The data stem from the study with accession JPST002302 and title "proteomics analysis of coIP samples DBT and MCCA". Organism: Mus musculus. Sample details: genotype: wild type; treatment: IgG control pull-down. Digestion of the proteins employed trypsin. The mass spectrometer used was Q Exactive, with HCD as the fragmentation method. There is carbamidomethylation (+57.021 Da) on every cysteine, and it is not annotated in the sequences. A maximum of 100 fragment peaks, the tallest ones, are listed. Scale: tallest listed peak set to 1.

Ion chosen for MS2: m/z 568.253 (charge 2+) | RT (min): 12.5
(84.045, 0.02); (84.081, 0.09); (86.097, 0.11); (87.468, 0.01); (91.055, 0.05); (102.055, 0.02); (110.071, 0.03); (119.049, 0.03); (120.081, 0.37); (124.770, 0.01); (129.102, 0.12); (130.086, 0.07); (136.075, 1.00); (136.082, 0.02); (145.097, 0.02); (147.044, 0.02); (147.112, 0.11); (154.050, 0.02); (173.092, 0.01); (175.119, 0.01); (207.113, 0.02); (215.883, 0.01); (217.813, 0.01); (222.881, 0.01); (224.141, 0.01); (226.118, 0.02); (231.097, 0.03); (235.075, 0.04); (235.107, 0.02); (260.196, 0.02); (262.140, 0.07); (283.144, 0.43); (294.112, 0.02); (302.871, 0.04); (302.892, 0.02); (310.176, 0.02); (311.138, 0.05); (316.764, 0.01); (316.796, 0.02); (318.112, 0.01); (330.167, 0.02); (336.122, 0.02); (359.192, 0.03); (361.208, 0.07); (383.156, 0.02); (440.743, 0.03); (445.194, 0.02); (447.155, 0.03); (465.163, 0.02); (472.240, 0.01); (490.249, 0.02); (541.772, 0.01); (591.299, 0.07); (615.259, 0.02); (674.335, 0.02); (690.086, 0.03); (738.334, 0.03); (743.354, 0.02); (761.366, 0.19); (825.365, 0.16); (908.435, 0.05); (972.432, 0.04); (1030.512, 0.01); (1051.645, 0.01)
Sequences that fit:
- YFSM[+15.9949]TEVDK	confident
Elemental formula: C50H74N10O18S
Calculated monoisotopic mass: 1134.4903 Da
Share of listed intensity explained: 80%
Cleavages seen: 8 of 8
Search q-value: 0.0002
Protein match: Arginase-1 (Arg1, Q61176)
Residues: 197-205
Species: Mus musculus
Neutral mass: 1134.491 Da
Order not fixed by the main ion series: none
Fragment matches: 84.045 Imm-E-H2O, 84.081 Imm-K-NH3, 102.055 Imm-E, 120.081 Imm-F, 129.102 y1-H2O, 130.086 y1-NH3, 136.075 Imm-Y, 147.112 y1, 207.113 internal FS-CO, 231.097 internal TE, 235.075 internal SM[+15.9949], 235.107 internal FS, 262.140 y2, 283.144 a2, 311.138 b2, 318.112 internal SM[+15.9949]T-H2O, 330.167 internal TEV, 336.122 internal SM[+15.9949]T, 361.208 y3, 445.194 internal TEVD, 465.163 internal SM[+15.9949]TE, 472.240 y4-H2O, 490.249 y4, 591.299 y5, 674.335 y6-CH4SO, 738.334 y6, 761.366 y7-CH4SO, 825.365 y7, 908.435 y8-CH4SO, 972.432 y8